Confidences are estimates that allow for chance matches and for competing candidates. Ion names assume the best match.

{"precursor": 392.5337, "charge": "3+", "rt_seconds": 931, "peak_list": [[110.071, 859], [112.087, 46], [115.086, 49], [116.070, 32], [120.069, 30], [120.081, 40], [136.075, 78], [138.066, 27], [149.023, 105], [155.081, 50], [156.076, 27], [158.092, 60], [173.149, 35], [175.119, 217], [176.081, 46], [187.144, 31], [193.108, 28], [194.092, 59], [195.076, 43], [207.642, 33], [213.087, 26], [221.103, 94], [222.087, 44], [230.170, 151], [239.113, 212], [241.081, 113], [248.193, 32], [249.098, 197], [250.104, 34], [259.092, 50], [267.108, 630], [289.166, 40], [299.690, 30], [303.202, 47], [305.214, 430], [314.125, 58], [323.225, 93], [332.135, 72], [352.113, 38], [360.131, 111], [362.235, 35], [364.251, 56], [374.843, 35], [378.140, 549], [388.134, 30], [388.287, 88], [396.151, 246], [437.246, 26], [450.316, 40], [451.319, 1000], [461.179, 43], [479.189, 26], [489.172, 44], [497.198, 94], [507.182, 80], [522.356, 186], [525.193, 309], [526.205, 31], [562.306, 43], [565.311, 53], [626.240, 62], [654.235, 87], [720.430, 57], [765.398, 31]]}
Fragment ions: y1 +K[TMTpro] 451.319; y2 +A 522.356; b2 +HE 267.108; b3 +E 396.151; b4 +E 525.193; b5 +E 654.235; b2-H2O 249.098; b3-H2O 378.140; b4-H2O 507.182; a2 239.113; a4 497.198; a5 626.240; internal EE-H2O 241.081; internal EE 259.092; internal EEE 388.134; immonium H 110.071; intact tag 305.214
Candidates, best first:
1. HEEEEAK[TMTpro] (0.98)
Mods: a TMTpro tag on K7 | Formula: C43[13C]7H79N11[15N]2O19 | Explained intensity: 67% | Cleavages seen: 5 of 6 | Source protein: Proteasome subunit alpha type-4 (Psma4, Q9R1P0) | Residues: 240-246 | Taxon: Mus musculus

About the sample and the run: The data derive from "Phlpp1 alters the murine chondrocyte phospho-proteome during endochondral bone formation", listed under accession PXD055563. The sample under study is from Mus musculus. Sample details: material: chondrocytes; extract: total protein (unenriched); fraction: 11. The digesting enzyme was trypsin. The instrument in this experiment was Orbitrap Fusion Lumos.